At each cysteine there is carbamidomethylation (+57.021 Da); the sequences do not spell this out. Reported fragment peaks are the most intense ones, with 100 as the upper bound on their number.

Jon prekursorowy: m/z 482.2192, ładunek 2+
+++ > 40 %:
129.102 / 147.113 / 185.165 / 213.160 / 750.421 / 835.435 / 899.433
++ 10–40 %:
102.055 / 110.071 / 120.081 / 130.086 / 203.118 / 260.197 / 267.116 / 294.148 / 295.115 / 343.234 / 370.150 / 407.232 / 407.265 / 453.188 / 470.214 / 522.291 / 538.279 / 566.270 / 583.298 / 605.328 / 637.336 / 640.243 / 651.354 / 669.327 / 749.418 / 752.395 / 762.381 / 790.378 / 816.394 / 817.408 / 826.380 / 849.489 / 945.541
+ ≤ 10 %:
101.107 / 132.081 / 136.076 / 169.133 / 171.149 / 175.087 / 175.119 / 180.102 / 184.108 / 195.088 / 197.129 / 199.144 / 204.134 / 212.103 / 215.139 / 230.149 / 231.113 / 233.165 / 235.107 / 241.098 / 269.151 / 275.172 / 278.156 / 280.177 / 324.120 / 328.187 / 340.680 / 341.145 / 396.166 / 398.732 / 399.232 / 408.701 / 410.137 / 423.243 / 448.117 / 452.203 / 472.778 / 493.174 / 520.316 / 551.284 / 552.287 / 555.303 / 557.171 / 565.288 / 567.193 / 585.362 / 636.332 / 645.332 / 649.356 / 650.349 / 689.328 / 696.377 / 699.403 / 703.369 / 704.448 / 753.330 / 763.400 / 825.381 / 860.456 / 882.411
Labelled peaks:
y1 +K	147.113
y2 +L	260.197
y3 +F	407.265
y4 +D	522.291
y5 +M(ox)	669.327
y6 +F	816.394
y6++	408.701
b4	557.171
y1-H2O	129.102
y1-NH3	130.086
y5-CH4SO	605.328
y6-CH4SO	752.395
b2-CH4SO	231.113
b4-CH4SO	493.174
b5-CH4SO	640.243
b6-CH4SO	753.330
a2	267.116
FM(ox)D internal	410.137
immonium K	101.107
immonium F	120.081
First choice: M(ox)FM(ox)DFLK
Match probability: 0.99
Competing matches: nothing close
Modifications: oxidation on M1 and oxidation on M3 | Calculated monoisotopic mass: 962.4242 Da | Mass error: -0.3 ppm | Explained intensity: 29% | Backbone bonds with an ion: 6 of 6 | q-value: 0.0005 | Residues whose order the peaks leave open: none

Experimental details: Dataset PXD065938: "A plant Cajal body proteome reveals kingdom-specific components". Taxon: Nicotiana benthamiana. Conditions of this sample: material: leaf nuclear fractions and isolated Cajal bodies; extract: fluorescence-activated sorted nuclei and particles, crosslink reversed; method: label-free, Orbitrap Exploris 480, top20 HCD; pooled peak list. Proteins were proteolysed with trypsin. Fragment peaks have been charge-reduced to 1+ wherever their charge could be determined.